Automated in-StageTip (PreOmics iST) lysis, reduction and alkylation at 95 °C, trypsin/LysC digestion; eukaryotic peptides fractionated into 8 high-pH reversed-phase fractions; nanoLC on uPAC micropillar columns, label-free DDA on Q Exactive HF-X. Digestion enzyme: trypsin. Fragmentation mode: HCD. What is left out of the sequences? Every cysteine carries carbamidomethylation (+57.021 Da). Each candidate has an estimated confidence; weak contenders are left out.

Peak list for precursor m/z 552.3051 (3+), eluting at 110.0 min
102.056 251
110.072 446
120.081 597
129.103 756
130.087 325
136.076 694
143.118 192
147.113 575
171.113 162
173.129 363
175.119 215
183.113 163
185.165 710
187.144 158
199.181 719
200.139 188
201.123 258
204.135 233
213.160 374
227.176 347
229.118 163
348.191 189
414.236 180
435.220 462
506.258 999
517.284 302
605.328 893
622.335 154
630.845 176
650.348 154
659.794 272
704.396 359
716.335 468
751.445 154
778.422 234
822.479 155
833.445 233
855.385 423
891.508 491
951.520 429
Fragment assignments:
147.113	y1 +K
204.135	y2 +G
348.191	y4 +GS
435.220	y5 +S
506.258	y6 +A
605.328	y7 +V
704.396	y8 +V
833.445	y9 +E
229.118	b2 +LD
751.445	b7
822.479	b8 +A
951.520	b9 +E
129.103	y1-H2O
130.087	y1-NH3
517.284	b10-NH3^2
201.123	a2
102.056	E immonium
Best match: LDKPPSLAEVVASGSGK
Estimated probability: 0.99
Formula: C72H123N19O25; Theoretical neutral mass: 1653.8938 Da; Mass error: -0.2 ppm; Bonds covered: 10 of 16; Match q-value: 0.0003; Taxon: Gallus gallus; Neutral mass: 1653.893 Da